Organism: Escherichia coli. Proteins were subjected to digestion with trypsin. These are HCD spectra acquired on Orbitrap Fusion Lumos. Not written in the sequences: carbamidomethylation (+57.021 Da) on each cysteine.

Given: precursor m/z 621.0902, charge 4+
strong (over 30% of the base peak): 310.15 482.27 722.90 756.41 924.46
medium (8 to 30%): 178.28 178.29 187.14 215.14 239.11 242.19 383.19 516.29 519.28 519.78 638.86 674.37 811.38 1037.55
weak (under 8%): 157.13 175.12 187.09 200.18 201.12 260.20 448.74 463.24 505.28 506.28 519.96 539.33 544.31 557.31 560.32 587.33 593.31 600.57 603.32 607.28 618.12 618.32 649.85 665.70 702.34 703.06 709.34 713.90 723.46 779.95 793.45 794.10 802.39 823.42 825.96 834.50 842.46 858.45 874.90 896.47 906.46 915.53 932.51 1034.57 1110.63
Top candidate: TLCLHEGIIPALESSHALAHALK, firm
PTMs: only the fixed ones; Share of listed intensity explained: 62%; Cleavages seen: 12 of 22; From protein: Tryptophan synthase beta chain (trpB, Q8X7B6); Residues: 338-360; Species: Escherichia coli; Residues whose order the peaks leave open: L4-G7, L12-E13, S14-H16, A17-L18, A19-A21, L22-K23
What each peak is:
ion	m/z
a(2)	187.14
b(2)	215.14
y(2)-H2O	242.19
y(2)	260.20
y(14)(3+)	482.27
b(9)(2+)	519.28
b(9)(2+) iso1	519.78
y(15)(3+)	519.96
y(5)	539.33
b(11)(2+)	603.32
y(12)(2+)	638.86
y(13)(2+)	674.37
y(20)(3+)	703.06
y(14)-H2O(2+)	713.90
y(14)(2+)	722.90
y(7)	723.46
y(21)(3+)	756.41
y(22)(3+)	794.10
b(7)	811.38
a(8)	896.47
b(8)-H2O	906.46
b(8)	924.46
y(10)	1034.57
b(9)	1037.55